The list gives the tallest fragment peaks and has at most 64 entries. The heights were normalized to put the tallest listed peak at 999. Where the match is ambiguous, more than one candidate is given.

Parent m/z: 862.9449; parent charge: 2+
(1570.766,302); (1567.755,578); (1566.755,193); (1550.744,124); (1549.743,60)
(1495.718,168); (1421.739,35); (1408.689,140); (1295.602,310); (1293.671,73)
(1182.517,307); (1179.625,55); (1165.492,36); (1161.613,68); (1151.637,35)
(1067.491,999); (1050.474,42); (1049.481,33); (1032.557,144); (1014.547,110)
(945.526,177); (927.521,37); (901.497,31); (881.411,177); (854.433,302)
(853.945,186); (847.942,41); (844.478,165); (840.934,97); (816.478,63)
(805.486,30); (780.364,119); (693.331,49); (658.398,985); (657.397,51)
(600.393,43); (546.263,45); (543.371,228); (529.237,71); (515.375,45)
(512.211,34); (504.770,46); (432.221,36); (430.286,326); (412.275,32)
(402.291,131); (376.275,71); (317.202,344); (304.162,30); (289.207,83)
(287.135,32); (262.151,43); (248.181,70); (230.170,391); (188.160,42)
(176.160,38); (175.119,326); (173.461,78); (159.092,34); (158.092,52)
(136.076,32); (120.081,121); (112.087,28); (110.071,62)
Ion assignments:
- 112.087: R-NH3 immonium
- 120.081: F immonium
- 158.092: y1-NH3
- 159.092: W immonium
- 175.119: y1
- 230.170: intact tag
- 287.135: y2-NH3
- 289.207: a1
- 304.162: y2
- 317.202: b1
- 402.291: a2
- 412.275: b2-H2O
- 430.286: b2
- 432.221: y3
- 515.375: a3
- 529.237: y4-NH3
- 543.371: b3
- 546.263: y4
- 658.398: b4
- 693.331: y5
- 780.364: y6
- 816.478: a5
- 844.478: b5
- 853.945: prec-H2O++
- 854.433: prec-NH3++
- 881.411: y7
- 927.521: b6-H2O
- 945.526: b6
- 1014.547: b7-H2O
- 1032.557: b7
- 1049.481: y8-H2O
- 1050.474: y8-NH3
- 1067.491: y8
- 1151.637: a8
- 1161.613: b8-H2O
- 1165.492: y9-NH3
- 1179.625: b8
- 1182.517: y9
- 1293.671: b9
- 1295.602: y10
- 1408.689: y11
- 1421.739: b10
Rank 1: (tmt)-SILDWTSFNQER (99%)
Mods: a TMT 6/10/11-plex tag on the N-terminus
Chemical formula: C74[13C]4H118N19[15N]O24
Theoretical neutral mass: 1723.8732 Da
Precursor error: +1.2 ppm
Bond coverage: 11 of 11
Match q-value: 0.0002
Protein: Alpha-galactosidase A (GLA, P06280)
Measured neutral mass: 1723.875 Da

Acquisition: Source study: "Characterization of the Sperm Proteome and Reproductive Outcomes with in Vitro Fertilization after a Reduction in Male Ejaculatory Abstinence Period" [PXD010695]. The analysed material came from Homo sapiens. Recorded for this sample: material: sperm from semen; clinical group: normal. Proteolysis: trypsin. Recorded with HCD fragmentation (instrument: Orbitrap Fusion).